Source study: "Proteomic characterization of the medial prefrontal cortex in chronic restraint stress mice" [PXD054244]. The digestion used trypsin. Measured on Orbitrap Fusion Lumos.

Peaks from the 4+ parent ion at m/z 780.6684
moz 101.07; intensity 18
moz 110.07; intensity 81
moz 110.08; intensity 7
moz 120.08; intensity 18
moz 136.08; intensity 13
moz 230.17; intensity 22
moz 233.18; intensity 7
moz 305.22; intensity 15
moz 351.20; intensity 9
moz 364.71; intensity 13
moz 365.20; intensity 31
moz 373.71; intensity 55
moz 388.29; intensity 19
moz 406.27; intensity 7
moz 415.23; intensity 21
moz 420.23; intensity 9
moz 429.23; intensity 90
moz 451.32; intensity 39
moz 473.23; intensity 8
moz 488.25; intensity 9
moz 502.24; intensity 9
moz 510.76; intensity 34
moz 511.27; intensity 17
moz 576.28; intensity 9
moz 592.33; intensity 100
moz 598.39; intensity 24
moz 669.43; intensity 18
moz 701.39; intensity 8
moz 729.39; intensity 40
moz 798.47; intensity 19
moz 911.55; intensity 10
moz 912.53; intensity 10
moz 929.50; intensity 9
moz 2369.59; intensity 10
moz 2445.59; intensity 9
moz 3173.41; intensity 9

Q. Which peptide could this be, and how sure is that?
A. (tmtpro)-TADHQYMEGFK(tmtpro)YELEAFK(tmtpro)
Confidence: 0.99

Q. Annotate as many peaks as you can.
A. y1 at 451.32 | y2 at 598.39 | y3 at 669.43 | y4 at 798.47 | y5 at 911.55 | b3 at 592.33 | b4 at 729.39 | b4++ at 365.20 | b5++ at 429.23 | b6++ at 510.76 | b7++ at 576.28 | b5-H2O++ at 420.23 | b6-NH3++ at 502.24 | a4 at 701.39 | immonium Q at 101.07 | immonium H at 110.07 | immonium F at 120.08 | immonium Y at 136.08 | cleaved tag at 305.22